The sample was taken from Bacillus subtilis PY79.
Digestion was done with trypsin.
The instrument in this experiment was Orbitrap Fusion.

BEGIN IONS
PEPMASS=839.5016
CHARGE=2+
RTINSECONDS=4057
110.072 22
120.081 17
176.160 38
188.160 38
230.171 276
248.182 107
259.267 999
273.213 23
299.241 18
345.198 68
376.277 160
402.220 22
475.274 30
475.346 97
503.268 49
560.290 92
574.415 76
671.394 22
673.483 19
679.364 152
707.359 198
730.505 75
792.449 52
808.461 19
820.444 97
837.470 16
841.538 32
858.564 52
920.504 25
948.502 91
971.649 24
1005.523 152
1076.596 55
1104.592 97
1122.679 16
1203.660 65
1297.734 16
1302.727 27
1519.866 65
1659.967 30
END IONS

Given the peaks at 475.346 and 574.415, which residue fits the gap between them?
The gap equals 99.069 and corresponds to valine (V), which has a residue mass of 99.068.

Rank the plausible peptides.
[TMT6plex]-DGTGFIQGVVVK[TMT6plex] (near certain, 99%)

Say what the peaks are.
y1 (376.277), y2 (475.346), y3 (574.415), y4 (673.483), y5 (730.505), y6 (858.564), y7 (971.649), b1 (345.198), b2 (402.220), b3 (503.268), b4 (560.290), b5 (707.359), b6 (820.444), b7 (948.502), b8 (1005.523), b9 (1104.592), b10 (1203.660), b11 (1302.727), y6-NH3 (841.538), a3 (475.274), a5 (679.364), a6 (792.449), a7 (920.504), a9 (1076.596), imm(F) (120.081), whole tag (230.171)

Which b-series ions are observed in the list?
b1, b2, b3, b4, b5, b6, b7, b8, b9, b10 and b11.

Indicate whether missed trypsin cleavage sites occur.
Missed sites: 0.

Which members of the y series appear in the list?
y1, y2, y3, y4, y5, y6 and y7.

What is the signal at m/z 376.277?
The identity of the m/z 376.277 peak is y1: the last residue (K), charge 1+.